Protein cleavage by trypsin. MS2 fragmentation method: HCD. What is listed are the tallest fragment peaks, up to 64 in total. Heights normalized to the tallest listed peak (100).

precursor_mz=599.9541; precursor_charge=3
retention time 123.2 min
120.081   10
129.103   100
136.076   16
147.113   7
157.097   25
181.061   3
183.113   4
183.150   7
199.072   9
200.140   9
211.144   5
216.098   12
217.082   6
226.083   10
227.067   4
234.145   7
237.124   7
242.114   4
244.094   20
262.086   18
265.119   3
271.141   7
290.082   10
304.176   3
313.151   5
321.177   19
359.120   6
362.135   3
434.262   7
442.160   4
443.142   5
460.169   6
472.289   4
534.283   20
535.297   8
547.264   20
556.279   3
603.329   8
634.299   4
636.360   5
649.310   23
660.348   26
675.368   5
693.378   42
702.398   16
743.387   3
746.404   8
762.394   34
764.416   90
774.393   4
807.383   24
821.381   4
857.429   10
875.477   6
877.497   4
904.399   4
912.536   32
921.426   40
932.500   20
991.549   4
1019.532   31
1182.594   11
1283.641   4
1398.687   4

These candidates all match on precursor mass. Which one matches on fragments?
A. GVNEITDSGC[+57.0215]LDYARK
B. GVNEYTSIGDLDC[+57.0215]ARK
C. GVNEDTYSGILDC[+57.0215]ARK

Option C.

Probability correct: 99%
Annotated peaks: y1 (147.11), y4 (534.28), y5 (649.31), y6 (762.39), y7 (875.48), y8 (932.50), y9 (1019.53), y10 (1182.59), y11 (1283.64), y14^2 (821.38), b2 (157.10), b3 (271.14), a2 (129.10), int. NED (359.12), int. NEDT (460.17), immonium Y (136.08)
Another precursor seems to contribute: FRQDLM[+15.9949]NIAGTTLSSK, 3+, precursor 599.98. Ions: y2 (234.15), b2 (304.18), y3 (321.18), y4 (434.26), b4 (547.26), y6 (636.36), b5 (660.35), y7 (693.38), y8 (764.42), b6 (807.38), y9 (877.50), b7 (921.43), y10 (991.55)